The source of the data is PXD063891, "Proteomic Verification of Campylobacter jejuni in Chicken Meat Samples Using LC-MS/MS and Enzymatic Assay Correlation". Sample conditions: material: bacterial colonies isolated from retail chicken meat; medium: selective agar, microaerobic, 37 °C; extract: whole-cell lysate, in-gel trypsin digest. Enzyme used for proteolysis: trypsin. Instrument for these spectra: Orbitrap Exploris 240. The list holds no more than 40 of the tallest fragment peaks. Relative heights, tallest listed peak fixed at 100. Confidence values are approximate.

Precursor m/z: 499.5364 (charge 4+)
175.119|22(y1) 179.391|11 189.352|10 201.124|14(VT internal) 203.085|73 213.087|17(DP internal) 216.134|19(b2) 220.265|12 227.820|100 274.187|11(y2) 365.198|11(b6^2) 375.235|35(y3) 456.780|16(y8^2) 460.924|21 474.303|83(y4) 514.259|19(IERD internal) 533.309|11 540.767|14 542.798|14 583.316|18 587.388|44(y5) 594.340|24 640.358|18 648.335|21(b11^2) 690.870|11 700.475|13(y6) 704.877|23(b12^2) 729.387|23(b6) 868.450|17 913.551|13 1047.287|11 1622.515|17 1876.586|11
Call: SKIERDPEKPDIIVTVR
Confidence in the match: 99%
Mods: none; Calculated monoisotopic mass: 1994.1160 Da